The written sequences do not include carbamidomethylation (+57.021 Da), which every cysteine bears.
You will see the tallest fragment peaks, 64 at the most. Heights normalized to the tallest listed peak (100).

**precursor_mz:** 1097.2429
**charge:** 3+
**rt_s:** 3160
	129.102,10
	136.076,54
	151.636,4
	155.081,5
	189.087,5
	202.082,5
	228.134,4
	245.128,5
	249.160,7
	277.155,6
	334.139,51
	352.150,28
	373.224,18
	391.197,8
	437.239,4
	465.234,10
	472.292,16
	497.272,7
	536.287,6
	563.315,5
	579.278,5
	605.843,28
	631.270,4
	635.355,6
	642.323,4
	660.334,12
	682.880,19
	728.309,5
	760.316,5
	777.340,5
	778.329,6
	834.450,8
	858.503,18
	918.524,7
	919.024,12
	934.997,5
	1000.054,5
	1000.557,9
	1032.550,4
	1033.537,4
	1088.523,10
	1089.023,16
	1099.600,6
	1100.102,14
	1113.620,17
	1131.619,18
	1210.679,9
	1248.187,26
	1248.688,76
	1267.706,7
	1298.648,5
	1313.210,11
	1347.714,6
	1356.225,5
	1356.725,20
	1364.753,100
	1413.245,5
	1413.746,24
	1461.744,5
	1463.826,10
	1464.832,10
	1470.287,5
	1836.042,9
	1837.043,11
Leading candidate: STYLNSEPTVAQYPFKVPGPPGTPVVTLSSR [0.99]
Molecular formula: C150H233N37O46
Calculated monoisotopic mass: 3288.7030 Da
Precursor mass error: +1.2 ppm
Share of listed intensity explained: 71%
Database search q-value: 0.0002
Measured neutral mass: 3288.707 Da
Order not fixed by the main ion series: S1-T2, S6-E7, P8-V10, A11-Q12, P14-K16, P21-T23, P24-V26, T27-R31
Labelled peaks: 136.08 immonium Y; 155.08 int(PG); 189.09 b2; 202.08 int(NS); 228.13 int(LN); 245.13 int(PF); 249.16 int(YL-CO); 277.16 int(YL); 334.14 b3-H2O; 352.15 b3; 373.22 int(PFK); 391.20 int(YLN); 437.24 a4; 465.23 b4; 472.29 int(PFKV); 497.27 int(PTVAQ); 536.29 int(YPFK); 563.32 y5; 579.28 b5; 605.84 y12 2+; 660.33 int(PTVAQY); 682.88 y14 2+; 777.34 b7-H2O; 778.33 b7-NH3; 858.50 y8; 918.52 y18 2+; 919.02 y18 2+ isotope; 1000.05 y19 2+; 1000.56 y19 2+ isotope; 1099.60 y21 2+; 1100.10 y21 2+ isotope; 1113.62 y11; 1210.68 y12; 1248.19 y24 2+; 1267.71 y13; 1347.71 y14-NH3; 1356.23 y26 2+; 1364.75 y14; 1413.25 y27 2+; 1463.83 y15; 1464.83 y15 isotope; 1836.04 y18; 1837.04 y18 isotope

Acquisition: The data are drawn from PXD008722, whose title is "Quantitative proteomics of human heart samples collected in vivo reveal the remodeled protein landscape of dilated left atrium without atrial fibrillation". In terms of species, the sample is from Homo sapiens. The sample: material: right atrium biopsy; clinical group: mitral valve regurgitation; fraction: 5. Digestion: trypsin. The instrument in this experiment was Q Exactive; ions were fragmented by HCD.